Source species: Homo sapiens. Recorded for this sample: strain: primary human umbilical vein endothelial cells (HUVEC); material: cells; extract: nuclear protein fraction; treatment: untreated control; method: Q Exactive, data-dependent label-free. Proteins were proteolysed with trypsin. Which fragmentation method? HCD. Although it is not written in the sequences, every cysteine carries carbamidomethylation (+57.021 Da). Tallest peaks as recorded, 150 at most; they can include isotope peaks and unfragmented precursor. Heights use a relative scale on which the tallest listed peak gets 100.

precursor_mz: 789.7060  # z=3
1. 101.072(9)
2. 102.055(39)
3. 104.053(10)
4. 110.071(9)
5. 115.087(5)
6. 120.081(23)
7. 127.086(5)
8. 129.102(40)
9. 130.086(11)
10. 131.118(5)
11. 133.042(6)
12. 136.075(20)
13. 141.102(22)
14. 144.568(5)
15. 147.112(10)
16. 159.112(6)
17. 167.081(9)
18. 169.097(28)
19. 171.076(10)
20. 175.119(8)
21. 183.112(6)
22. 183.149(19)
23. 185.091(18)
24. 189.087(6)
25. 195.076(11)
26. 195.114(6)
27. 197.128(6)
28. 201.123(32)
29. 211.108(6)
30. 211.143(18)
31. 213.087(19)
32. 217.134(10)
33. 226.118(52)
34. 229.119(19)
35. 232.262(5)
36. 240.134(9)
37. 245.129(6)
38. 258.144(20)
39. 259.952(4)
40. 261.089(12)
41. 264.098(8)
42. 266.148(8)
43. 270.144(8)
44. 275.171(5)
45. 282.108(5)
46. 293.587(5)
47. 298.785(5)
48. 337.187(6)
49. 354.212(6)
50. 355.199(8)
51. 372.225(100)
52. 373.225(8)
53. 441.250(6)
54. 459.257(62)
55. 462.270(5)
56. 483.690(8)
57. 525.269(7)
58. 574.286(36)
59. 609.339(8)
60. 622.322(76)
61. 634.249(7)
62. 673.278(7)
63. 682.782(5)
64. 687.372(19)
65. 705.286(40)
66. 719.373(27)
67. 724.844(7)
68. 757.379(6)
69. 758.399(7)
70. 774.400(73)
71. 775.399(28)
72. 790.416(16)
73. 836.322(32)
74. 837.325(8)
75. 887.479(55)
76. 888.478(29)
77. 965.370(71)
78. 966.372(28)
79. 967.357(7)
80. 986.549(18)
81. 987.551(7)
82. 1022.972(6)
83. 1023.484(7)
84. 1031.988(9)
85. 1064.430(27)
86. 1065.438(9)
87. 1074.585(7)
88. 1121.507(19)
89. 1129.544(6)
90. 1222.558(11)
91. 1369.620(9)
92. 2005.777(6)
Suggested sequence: KECSEAMEVETSVISIDSPQK 0.99
Theoretical neutral mass: 2366.0981 Da | Error: -0.8 ppm | Explained intensity: 65% | Bonds covered: 15 of 20 | Protein's organism: Homo sapiens | Neutral mass: 2366.096 Da | Residues whose order the peaks leave open: K1-E2, C3-E5, E10-S12
Peak assignments: 147.11: y1, 275.17: y2, 372.23: y3, 459.26: y4, 574.29: y5, 687.37: y6, 774.40: y7, 887.48: y8, 986.55: y9, 258.14: b2, 634.25: b5, 705.29: b6, 836.32: b7, 965.37: b8, 1064.43: b9, 129.10: y1-H2O, 130.09: y1-NH3, 354.21: y3-H2O, 355.20: y3-NH3, 441.25: y4-H2O, 757.38: y7-NH3, 240.13: b2-H2O, 167.08: internal-SP-H2O, 171.08: internal-TS-H2O, 183.11: internal-IS-H2O, 185.09: internal-SP, 189.09: internal-TS, 201.12: internal-IS, 211.11: internal-EV-H2O, 226.12: internal-PQ, 229.12: internal-EV, 261.09: internal-ME, 101.07: imm(Q), 102.06: imm(E), 104.05: imm(M), 133.04: imm(C(cam)), 373.23: y3 13C, 775.40: y7 13C, 837.33: b7 13C, 888.48: y8 13C, 966.37: b8 13C, 987.55: y9 13C, 1065.44: b9 13C